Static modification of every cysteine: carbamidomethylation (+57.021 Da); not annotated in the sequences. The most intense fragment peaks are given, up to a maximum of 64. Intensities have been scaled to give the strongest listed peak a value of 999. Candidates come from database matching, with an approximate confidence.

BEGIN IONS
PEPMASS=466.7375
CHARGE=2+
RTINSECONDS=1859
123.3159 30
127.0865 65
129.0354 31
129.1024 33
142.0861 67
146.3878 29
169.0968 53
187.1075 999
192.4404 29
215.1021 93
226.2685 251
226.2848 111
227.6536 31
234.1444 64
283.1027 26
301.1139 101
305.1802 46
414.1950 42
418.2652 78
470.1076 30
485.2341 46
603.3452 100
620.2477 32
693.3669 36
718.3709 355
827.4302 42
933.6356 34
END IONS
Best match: DVDGQLASK - confident
PTMs: none
Calculated mass: 931.4611 Da
Backbone bonds with an ion: 5 of 8
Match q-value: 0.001
Measured neutral mass: 931.460 Da
Annotated peaks:
129.1024  y1-H2O
187.1075  a2
215.1021  b2
234.1444  y2
301.1139  DGQ internal
305.1802  y3
414.1950  DGQL internal
418.2652  y4
603.3452  y6
718.3709  y7

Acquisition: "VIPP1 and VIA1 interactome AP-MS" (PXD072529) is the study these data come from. Organisms in this study: Synechocystis sp. PCC 6803 and Chlamydomonas reinhardtii. Conditions of this sample: extract: co-immunoprecipitation eluate, in-gel trypsin digest. The protease here was trypsin. Fragment ions were generated by HCD.